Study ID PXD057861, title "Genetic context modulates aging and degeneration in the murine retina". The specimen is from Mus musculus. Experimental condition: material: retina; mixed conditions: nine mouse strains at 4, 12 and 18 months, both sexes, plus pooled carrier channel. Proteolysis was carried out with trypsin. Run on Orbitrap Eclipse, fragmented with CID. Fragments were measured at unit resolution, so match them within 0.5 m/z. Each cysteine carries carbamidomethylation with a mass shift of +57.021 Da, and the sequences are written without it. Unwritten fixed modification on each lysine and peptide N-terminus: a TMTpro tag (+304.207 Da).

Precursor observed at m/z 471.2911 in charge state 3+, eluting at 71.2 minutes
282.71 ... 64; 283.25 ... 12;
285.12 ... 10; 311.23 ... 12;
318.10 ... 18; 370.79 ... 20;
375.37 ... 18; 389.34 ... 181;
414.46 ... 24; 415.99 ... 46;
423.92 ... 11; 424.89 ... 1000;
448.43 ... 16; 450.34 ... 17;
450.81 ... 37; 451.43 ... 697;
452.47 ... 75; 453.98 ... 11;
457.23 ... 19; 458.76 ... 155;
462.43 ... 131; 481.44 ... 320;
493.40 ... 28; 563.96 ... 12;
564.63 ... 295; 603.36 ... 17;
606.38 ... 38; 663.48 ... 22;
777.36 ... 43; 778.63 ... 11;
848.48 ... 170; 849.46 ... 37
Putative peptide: GMLGNAIK, firm, 99%
Theoretical neutral mass: 1410.8514 Da
Error: +0.0 ppm
Intensity explained: 85%
Bond coverage: 6 of 7
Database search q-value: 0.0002
Measured neutral mass: 1410.851 Da
Order not shown by the fragments: G1-M2
Interpreted peaks: 282.71 is y2(2+), 389.34 is b5(2+), 415.99 is b6-18(2+), 424.89 is b6(2+), 451.43 is y1, 452.47 is y1 M+1, 481.44 is b7(2+), 493.40 is b2, 564.63 is y2, 606.38 is b3, 663.48 is b4, 777.36 is b5, 848.48 is b6, 849.46 is b6 M+1